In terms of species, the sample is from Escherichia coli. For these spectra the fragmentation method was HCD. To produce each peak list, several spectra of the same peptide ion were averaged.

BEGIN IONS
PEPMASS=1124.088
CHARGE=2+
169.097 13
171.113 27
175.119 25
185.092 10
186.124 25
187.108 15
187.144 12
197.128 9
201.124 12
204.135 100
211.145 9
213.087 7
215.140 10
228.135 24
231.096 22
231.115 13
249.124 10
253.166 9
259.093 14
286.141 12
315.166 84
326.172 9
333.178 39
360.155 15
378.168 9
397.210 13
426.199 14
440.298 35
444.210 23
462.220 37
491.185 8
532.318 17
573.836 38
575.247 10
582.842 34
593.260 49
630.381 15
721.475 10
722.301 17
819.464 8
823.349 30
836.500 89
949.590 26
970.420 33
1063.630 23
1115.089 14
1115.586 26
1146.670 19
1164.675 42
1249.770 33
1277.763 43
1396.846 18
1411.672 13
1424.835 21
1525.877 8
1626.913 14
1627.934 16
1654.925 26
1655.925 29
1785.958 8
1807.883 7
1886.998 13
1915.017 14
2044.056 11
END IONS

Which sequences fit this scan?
{"VALRPLADINTIFTEMEEGK": "confident"}

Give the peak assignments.
204.135 -> y2 +GK, 333.178 -> y3 +E, 462.220 -> y4 +E, 593.260 -> y5 +M, 722.301 -> y6 +E, 823.349 -> y7 +T, 970.420 -> y8 +F, 1411.672 -> y12, 1807.883 -> y16, 171.113 -> b2 +VA, 440.298 -> b4 +LR, 721.475 -> b7 +PLA, 836.500 -> b8 +D, 949.590 -> b9 +I, 1063.630 -> b10 +N, 532.318 -> b10++, 1164.675 -> b11 +T, 582.842 -> b11++, 1277.763 -> b12 +I, 1424.835 -> b13 +F, 1525.877 -> b14 +T, 1654.925 -> b15 +E, 1785.958 -> b16 +M, 1915.017 -> b17 +E, 2044.056 -> b18 +E, 186.124 -> y2-H2O, 187.108 -> y2-NH3, 315.166 -> y3-H2O, 444.210 -> y4-H2O, 575.247 -> y5-H2O, 819.464 -> b8-NH3, 1146.670 -> b11-H2O, 573.836 -> b11-H2O++, 630.381 -> b12-H2O++, 1249.770 -> a12, 1396.846 -> a13, 1626.913 -> a15, 1886.998 -> a17, 1115.089 -> prec-H2O++, 1115.586 -> prec-NH3++, 187.144 -> TI-CO internal, 197.128 -> TI-H2O internal, 211.145 -> PL internal, 213.087 -> TE-H2O internal, 215.140 -> TI internal, 228.135 -> IN internal, 231.096 -> TE internal, 231.115 -> FT-H2O internal, 249.124 -> FT internal, 259.093 -> EE internal, 360.155 -> FTE-H2O internal, 378.168 -> FTE internal, 397.210 -> PLAD internal, 491.185 -> TEME internal, 1627.934 -> a15 13C, 1655.925 -> b15 13C

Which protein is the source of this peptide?
Alcohol dehydrogenase, propanol-preferring (adhP, P39451), residues 306 to 325.

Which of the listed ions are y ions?
y2, y3, y4, y5, y6, y7, y8, y12 and y16.